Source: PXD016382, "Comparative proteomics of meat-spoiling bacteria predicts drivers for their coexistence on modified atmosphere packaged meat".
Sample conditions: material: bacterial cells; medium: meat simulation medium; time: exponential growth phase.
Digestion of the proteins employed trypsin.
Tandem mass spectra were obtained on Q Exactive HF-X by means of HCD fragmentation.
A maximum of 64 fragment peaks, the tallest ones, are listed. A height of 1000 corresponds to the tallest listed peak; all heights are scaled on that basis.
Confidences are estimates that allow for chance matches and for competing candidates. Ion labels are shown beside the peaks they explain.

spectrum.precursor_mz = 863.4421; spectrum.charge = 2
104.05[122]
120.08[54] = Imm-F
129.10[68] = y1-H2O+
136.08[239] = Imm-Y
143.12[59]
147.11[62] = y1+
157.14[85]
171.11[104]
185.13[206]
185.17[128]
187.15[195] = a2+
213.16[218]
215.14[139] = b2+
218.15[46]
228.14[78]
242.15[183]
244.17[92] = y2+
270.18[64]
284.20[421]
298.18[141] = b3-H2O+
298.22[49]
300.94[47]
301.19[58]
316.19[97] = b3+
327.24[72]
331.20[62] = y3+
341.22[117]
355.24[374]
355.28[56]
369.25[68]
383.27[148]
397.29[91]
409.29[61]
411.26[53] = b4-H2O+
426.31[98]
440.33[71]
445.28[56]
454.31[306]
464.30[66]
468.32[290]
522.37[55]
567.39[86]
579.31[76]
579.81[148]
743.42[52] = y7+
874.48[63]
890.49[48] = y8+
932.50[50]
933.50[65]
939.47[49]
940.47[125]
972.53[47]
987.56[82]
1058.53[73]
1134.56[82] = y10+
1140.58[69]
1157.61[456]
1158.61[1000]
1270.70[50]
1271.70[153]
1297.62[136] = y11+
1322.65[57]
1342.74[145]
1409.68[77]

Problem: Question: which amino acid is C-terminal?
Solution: The residue is lysine (K).

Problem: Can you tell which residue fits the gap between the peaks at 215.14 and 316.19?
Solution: A residue mass of 101.05, that of threonine (T), matches the observed gap of 101.05.

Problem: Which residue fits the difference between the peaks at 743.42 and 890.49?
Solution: The observed gap, 147.07, agrees with the residue mass of phenylalanine (F), 147.07.

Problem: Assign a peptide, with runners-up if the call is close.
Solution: TLTIYDEFANNLSPK (very likely)
Probably co-isolated: LVAVALPQGDMALNIAK, 2+, precursor 862.50. Ions: 213.16: b2+; 218.15: y2+; 284.20: b3+; 383.27: b4+; 445.28: y4+; 454.31: b5+; 567.39: b6+; 932.50: y9+; 1157.61: y11+; 1270.70: y12+